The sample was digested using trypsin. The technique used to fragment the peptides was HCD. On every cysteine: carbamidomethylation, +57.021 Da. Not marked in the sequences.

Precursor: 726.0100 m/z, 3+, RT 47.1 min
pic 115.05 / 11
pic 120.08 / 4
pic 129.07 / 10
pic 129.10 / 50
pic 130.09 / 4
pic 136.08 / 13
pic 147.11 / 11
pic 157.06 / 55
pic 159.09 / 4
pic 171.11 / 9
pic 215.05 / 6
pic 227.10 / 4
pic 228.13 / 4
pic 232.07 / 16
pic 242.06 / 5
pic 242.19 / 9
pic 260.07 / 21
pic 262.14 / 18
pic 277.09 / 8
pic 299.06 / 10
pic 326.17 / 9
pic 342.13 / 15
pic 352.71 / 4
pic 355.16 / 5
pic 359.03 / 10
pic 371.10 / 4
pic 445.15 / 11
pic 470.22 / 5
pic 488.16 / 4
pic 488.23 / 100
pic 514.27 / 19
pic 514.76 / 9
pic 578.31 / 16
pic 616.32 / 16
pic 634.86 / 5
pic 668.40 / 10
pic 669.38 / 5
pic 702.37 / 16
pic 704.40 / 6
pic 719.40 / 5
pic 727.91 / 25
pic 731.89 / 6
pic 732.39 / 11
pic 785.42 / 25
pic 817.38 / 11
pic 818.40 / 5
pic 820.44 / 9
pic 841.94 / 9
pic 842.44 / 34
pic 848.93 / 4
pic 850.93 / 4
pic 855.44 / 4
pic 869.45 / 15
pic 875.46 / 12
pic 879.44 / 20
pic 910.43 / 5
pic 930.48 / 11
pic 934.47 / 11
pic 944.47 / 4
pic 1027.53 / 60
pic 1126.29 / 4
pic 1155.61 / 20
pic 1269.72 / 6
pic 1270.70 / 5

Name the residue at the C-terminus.
It is lysine (K).

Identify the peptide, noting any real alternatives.
NCQGM[Oxidation]DSVIKPLDTIPEDK 99%

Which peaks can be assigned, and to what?
129.10 (y1-H2O), 130.09 (y1-NH3), 147.11 (y1), 227.10 (internal PE), 242.19 (internal IK), 262.14 (y2), 326.17 (internal PLD), 342.13 (internal PED), 470.22 (y4-H2O), 488.23 (y4), 514.27 (y9++), 578.31 (y10++), 634.86 (y11++), 702.37 (y6), 719.40 (y13-NH3++), 727.91 (y13++), 785.42 (y14++), 817.38 (y7), 930.48 (y8), 1027.53 (y9)

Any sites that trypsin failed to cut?
No missed sites.

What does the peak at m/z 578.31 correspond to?
The peak at m/z 578.31 is y10++: the last 10 residues (KPLDTIPEDK), charge 2+.